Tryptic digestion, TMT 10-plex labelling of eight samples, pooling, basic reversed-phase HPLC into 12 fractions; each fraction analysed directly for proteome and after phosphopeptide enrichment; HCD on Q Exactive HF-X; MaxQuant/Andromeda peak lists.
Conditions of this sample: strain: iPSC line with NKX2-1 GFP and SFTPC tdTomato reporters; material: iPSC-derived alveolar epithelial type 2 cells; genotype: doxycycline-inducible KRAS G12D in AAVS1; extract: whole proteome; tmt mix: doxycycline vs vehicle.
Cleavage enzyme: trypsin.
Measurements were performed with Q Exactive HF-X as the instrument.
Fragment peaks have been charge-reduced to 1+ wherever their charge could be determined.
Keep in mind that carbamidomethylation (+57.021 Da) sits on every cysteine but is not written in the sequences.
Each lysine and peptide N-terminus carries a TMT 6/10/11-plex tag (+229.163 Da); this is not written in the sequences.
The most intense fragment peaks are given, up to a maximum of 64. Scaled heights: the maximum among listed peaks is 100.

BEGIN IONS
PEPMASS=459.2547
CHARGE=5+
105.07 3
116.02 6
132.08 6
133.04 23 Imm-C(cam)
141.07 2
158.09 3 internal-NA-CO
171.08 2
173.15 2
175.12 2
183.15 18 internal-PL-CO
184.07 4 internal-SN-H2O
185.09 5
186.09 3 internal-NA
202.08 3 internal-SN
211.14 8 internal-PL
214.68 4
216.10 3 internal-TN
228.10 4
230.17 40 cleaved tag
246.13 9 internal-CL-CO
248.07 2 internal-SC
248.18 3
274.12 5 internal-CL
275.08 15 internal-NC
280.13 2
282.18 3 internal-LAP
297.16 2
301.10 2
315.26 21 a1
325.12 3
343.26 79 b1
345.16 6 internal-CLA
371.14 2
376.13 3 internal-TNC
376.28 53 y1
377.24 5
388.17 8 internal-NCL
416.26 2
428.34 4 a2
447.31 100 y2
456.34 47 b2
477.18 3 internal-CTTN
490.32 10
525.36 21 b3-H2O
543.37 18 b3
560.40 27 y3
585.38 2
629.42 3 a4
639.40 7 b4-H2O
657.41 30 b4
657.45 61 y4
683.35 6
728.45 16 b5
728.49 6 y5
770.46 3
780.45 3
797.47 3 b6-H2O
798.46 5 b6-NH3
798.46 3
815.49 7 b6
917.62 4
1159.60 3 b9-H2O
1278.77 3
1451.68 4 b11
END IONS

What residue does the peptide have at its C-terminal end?
K = lysine.

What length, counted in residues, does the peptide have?
17 residues.

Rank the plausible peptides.
IISNASCTTNCLAPLAK
Estimated probability: 0.99

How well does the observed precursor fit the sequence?
Theory gives m/z 459.2549; the error is then -0.5 ppm.

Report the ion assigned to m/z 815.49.
The m/z 815.49 peak is b6, meaning the first 6 residues (IISNAS), charge 1+.

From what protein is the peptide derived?
Glyceraldehyde-3-phosphate dehydrogenase (GAPDH, P04406), residues 146 to 162.